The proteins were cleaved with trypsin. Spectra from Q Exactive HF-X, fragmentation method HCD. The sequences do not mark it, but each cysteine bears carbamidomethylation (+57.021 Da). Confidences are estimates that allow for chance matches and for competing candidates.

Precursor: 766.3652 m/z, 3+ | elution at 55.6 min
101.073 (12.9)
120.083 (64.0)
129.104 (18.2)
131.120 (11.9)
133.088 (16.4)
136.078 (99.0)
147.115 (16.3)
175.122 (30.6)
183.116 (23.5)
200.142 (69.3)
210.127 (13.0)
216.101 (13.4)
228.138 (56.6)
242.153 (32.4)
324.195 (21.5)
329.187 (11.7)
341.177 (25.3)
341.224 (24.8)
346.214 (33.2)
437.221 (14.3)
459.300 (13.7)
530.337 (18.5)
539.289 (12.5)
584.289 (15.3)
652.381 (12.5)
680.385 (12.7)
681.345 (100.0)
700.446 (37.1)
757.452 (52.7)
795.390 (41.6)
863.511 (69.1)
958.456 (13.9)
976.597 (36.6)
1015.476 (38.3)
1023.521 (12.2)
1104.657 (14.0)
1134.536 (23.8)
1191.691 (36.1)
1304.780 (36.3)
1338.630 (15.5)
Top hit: LQVTHYYNDFGYNPFFDR as its M+1 isotope - good
Monoisotopic mass: 2295.0385 Da | Matched intensity: 48% | Cleavages seen: 10 of 17 | Order not shown by the fragments: L1-Q2, T4-D9, F16-D17
Peak annotations: Imm-Q (101.073), Imm-F (120.083), Imm-Y (136.078), y1 (175.122), b2 (242.153), b3-NH3 (324.195), int QVT (329.187), y5++ (341.177), b3 (341.224), y3 (437.221), y4 (584.289), y5 (681.345), y6 (795.390), y7 (958.456), y8 (1015.476), b9 (1134.536), b11 (1338.630)
Probably mixed in: QVLSQIYGLAIAQK (2+), giving y1 (147.115), b2 (228.138), y3 (346.214), y4 (459.300), y5 (530.337), y7 (700.446), y8 (863.511), y9 (976.597), y10 (1104.657), y11 (1191.691), y12 (1304.780)